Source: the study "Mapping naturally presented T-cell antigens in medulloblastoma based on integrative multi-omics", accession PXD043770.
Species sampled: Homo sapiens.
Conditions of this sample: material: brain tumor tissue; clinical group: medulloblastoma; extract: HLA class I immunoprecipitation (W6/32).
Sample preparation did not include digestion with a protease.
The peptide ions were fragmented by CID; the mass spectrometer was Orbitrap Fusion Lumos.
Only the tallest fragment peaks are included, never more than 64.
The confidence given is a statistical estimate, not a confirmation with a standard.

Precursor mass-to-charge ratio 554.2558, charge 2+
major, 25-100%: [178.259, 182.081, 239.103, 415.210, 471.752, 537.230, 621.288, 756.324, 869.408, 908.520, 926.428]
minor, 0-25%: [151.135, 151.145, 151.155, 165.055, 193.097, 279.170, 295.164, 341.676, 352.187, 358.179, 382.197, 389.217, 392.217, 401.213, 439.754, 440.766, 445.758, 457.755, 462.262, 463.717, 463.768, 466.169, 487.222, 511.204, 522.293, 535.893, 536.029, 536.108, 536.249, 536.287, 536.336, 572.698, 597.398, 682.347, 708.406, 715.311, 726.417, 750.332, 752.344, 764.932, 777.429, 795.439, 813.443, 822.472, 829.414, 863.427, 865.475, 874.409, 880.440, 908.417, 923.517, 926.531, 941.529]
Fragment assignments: 182.081 -> y(1)+, 239.103 -> y(2)+, 352.187 -> y(3)+, 621.288 -> y(6)+, 750.332 -> y(7)+, 358.179 -> b(3)+, 487.222 -> b(4)+, 756.324 -> b(7)+, 869.408 -> b(8)+, 926.428 -> b(9)+, 908.417 -> b(9)-H2O+
Peptide matches:
1. M[+15.9949]PIEPGDIGY: 0.99
Modifications: oxidation on M1; Monoisotopic mass: 1106.4954 Da; Precursor error: +1.5 ppm; Bond coverage: 5 of 9; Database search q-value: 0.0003; Protein match: Bombesin receptor-activated protein C6orf89 (C6orf89, Q6UWU4); Protein positions: 309-318; Organism: Homo sapiens; Order not fixed by the main ion series: M1-I3, P5-D7